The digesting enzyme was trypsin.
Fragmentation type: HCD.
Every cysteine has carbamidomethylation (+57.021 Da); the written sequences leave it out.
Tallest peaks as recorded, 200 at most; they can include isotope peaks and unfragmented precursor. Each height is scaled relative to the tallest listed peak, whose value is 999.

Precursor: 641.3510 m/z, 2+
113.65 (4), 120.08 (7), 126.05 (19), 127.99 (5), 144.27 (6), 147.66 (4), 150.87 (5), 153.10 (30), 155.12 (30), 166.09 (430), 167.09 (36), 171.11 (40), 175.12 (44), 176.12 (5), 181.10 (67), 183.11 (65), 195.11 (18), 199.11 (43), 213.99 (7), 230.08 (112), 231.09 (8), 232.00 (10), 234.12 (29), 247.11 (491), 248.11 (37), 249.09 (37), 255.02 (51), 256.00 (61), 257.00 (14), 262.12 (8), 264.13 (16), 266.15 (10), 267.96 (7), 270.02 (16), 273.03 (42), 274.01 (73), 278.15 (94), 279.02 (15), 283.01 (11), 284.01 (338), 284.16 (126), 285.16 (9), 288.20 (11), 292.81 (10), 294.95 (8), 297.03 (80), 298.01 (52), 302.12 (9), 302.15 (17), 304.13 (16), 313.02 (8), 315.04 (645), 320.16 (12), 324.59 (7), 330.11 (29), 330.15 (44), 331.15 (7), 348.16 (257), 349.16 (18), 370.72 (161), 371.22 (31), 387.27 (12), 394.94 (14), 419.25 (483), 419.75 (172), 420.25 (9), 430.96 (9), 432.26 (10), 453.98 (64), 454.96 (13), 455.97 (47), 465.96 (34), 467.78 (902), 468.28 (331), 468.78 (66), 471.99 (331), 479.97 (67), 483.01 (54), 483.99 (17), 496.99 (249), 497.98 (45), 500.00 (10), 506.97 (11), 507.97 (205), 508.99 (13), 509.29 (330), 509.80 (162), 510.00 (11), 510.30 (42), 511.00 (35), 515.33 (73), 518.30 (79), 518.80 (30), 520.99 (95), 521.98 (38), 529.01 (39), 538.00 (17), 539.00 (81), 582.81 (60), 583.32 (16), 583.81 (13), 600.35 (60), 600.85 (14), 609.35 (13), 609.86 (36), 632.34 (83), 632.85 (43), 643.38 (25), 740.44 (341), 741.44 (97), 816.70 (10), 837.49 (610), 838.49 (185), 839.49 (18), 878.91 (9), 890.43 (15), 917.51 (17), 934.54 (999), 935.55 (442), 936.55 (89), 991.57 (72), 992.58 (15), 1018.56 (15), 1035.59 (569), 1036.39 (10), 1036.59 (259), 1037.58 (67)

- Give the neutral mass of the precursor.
  With 1.00728 as the proton mass, (m/z − 1.00728) × 2 = 1280.687 Da.

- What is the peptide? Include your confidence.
  VM(+15.99)TPPPQGAVIR
Posterior probability: 99%

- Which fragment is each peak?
  - 934.54: y9
- 467.78: y9 2+
- 837.49: y8
- 1035.59: y10
- 247.11: b2
- 419.25: y8 2+
- 935.55: y9 isotope
- 740.44: y7
- 468.28: y9 2+ isotope
- 509.29: y10-H2O 2+
- 1036.59: y10 isotope
- 348.16: b3
- 838.49: y8 isotope
- 419.75: y8 2+ isotope
- 509.80: y10-H2O 2+ isotope
- 370.72: y7 2+
- 284.16: b3-CH4SO
- 741.44: y7 isotope
- 936.55: y9 2nd isotope
- 632.34: precursor-H2O 2+
- 518.30: y10 2+
- 515.33: y5
- 181.10: int. TP-H2O
- 468.78: y9 2+ 2nd isotope
- 183.11: b2-CH4SO
- 582.81: y11-H2O 2+
- 330.15: b3-H2O
- 175.12: y1
- 199.11: int. TP
- 632.85: precursor-H2O 2+ isotope
- 510.30: y10-H2O 2+ 2nd isotope
- 171.11: int. AV
- 248.11: b2 isotope
- 249.09: int. M(+15.99)T
- 371.22: y7 2+ isotope
- 518.80: y10 2+ isotope
- 643.38: y6
- 349.16: b3 isotope
- 839.49: y8 2nd isotope
- 195.11: int. PP
- 917.51: y9-NH3
- 583.32: y11-H2O 2+ isotope
- 1018.56: y10-NH3
- 583.81: y11-H2O 2+ 2nd isotope
- 609.35: precursor-CH4SO 2+
- 320.16: a3
- 387.27: y3
- 288.20: y2
- 420.25: y8 2+ 2nd isotope
- 285.16: b3-CH4SO isotope
- 331.15: b3-H2O isotope
- 176.12: y1 isotope

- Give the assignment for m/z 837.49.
  m/z 837.49 is y8: the last 8 residues (PPQGAVIR), charge 1+.

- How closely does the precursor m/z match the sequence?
  A theoretical m/z of 641.3528 puts the error at -2.8 ppm.